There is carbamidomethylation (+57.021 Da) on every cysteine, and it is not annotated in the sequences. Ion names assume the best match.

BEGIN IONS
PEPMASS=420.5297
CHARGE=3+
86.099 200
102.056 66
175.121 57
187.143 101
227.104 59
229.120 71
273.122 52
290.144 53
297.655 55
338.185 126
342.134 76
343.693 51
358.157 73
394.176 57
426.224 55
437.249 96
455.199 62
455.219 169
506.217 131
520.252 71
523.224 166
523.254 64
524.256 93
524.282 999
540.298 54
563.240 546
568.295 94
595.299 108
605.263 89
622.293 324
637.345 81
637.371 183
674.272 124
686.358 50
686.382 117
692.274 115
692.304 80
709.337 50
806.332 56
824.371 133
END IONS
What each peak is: 175.121: y1 | 290.144: y2 | 506.217: y4 | 563.240: y5 | 692.274: y6 | 229.120: b2 | 358.157: b3 | 455.219: b4 | 568.295: b5 | 273.122: y2-NH3 | 674.272: y6-H2O | 394.176: y7-H2O^2 | 540.298: a5 | 86.099: immonium L/I | 102.056: immonium E
Peptide candidates:
1) IDEPLEGSEDR | very high, 99%
Modifications: none
Formula: C51H82N14O23
Bond coverage: 8 of 10
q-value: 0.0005
Neutral mass: 1258.567 Da

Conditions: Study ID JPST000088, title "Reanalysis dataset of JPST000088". Organism: Homo sapiens. Digestion: trypsin. Data were collected on TripleTOF 5600.